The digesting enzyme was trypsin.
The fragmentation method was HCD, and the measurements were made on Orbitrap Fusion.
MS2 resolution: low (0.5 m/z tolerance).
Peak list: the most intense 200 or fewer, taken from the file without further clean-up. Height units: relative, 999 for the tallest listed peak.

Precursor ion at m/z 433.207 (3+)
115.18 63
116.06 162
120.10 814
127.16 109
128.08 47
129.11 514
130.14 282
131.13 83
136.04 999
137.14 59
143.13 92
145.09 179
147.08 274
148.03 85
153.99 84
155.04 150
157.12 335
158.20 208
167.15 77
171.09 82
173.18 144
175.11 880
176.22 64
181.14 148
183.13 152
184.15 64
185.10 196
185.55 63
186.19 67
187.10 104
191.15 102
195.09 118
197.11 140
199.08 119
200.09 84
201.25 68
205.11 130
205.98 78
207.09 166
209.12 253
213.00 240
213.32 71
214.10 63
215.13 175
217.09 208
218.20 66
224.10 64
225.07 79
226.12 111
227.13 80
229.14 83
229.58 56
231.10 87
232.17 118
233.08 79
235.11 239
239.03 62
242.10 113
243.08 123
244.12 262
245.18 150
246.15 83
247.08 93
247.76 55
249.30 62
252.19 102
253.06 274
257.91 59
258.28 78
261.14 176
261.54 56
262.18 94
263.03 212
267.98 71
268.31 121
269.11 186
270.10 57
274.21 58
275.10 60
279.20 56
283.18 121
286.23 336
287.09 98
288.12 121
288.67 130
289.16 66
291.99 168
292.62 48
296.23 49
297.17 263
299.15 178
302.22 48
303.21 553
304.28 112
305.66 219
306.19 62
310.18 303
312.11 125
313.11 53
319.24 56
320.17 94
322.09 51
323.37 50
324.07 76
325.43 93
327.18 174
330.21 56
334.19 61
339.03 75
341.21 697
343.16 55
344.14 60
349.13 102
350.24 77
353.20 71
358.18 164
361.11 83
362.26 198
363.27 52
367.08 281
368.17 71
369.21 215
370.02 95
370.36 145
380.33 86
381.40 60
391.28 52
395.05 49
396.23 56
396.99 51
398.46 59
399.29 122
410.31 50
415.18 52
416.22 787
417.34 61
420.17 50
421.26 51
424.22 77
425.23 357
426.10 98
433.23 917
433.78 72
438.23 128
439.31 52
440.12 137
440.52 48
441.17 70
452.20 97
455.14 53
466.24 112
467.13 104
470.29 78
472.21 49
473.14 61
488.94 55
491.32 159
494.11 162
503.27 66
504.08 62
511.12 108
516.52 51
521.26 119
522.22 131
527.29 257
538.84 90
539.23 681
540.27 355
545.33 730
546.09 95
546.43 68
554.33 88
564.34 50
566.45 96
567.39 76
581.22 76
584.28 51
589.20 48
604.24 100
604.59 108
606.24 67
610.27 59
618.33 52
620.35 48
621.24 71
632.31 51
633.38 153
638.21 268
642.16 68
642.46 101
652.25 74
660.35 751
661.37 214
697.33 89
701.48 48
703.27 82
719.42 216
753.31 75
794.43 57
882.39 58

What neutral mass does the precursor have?
1296.599 Da, found by subtracting 1.00728 from the m/z and multiplying the difference by 3.

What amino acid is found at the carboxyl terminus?
The residue is arginine (R).

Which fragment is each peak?
175.11 → y1
303.21 → y2
416.22 → y3
545.33 → y4
660.35 → y5
380.33 → y6^2+
173.18 → b2
310.18 → b3
425.23 → b4
539.23 → b5
638.21 → b6
753.31 → b7
882.39 → b8
157.12 → y1-H2O
399.29 → y3-NH3
527.29 → y4-H2O
145.09 → a2
417.34 → y3 isotope
426.10 → b4 isotope
661.37 → y5 isotope

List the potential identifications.
TAHDNVDELQR 0.99